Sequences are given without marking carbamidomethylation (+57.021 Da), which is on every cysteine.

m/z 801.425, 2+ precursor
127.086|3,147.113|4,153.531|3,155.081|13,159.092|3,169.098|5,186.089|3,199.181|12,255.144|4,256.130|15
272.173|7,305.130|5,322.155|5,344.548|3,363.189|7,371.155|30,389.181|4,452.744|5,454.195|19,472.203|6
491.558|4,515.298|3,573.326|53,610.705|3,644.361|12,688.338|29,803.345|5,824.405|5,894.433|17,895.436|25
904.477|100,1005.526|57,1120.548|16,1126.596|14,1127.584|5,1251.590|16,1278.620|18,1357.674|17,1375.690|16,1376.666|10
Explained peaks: {"147.11": "y1 +K", "363.19": "y3 +SE", "573.33": "y5 +PL", "644.36": "y6 +A", "904.48": "y8 +PY", "452.74": "y8²⁺", "1005.53": "y9 +T", "1120.55": "y10 +N[+0.9840]", "1278.62": "y12 +GT", "1375.69": "y13 +P", "688.34": "y13²⁺", "1357.67": "y13-H2O", "199.18": "a2", "127.09": "int. PG-CO", "155.08": "int. PG", "169.10": "int. AP", "256.13": "int. PGT", "371.16": "int. PGTN[+0.9840]", "472.20": "int. PGTN[+0.9840]T"}
Peptide call: LIPGTN[+0.9840]TPYAPLSEK
Probability correct: 0.99
Molecular formula: C73H116N16O24
Explained intensity: 72%
From protein: Uncharacterized protein LOC113497545 (LOC113497545, A0A7E5VXD0)
Location: 59-73
Organism: Trichoplusia ni
Residues whose order the peaks leave open: G4-T5, P8-Y9, P11-L12, S13-E14

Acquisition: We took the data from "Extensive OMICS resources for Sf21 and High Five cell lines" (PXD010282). Species listed for the study: Spodoptera frugiperda and Trichoplusia ni. Recorded for this sample: strain: High Five; material: cells; extract: tryptic peptides, high pH reversed-phase prefractionated; method: MaxQuant Andromeda peak list, HCD FTMS. Digestion of the proteins employed trypsin. Fragment peaks have been charge-reduced to 1+ wherever their charge could be determined.